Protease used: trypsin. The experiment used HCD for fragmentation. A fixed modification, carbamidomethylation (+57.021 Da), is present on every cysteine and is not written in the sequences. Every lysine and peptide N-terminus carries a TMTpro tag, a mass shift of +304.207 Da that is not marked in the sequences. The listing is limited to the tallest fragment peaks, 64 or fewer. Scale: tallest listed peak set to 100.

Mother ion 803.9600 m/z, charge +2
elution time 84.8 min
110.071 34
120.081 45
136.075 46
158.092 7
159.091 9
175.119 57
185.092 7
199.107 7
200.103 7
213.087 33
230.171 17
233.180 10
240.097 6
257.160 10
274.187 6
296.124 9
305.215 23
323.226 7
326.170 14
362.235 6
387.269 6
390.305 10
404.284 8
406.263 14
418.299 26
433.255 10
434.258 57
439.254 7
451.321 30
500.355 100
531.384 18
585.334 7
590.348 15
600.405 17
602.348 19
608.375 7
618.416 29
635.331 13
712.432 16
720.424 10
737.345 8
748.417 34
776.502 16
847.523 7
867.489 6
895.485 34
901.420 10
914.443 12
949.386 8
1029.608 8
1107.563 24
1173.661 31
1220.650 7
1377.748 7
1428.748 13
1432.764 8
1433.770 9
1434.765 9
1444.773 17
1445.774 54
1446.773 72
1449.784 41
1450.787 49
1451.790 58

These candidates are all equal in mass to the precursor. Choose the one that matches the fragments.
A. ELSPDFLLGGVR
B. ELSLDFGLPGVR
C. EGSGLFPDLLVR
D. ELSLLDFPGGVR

Answer: C, EGSGLFPDLLVR. b and y ion matches: 4 for A, 4 for B, 13 for C and 4 for D.

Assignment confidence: 0.99
Fragment annotation: 120.081 -> immonium F; 158.092 -> y1-NH3; 175.119 -> y1; 257.160 -> y2-NH3; 274.187 -> y2; 305.215 -> whole tag; 326.170 -> int. PDL; 387.269 -> y3; 406.263 -> a1; 434.258 -> b1; 439.254 -> int. PDLL; 500.355 -> y4; 635.331 -> b4; 712.432 -> y6; 720.424 -> a5; 748.417 -> b5; 867.489 -> a6; 895.485 -> b6; 1029.608 -> y9; 1107.563 -> b8; 1173.661 -> y11; 1220.650 -> b9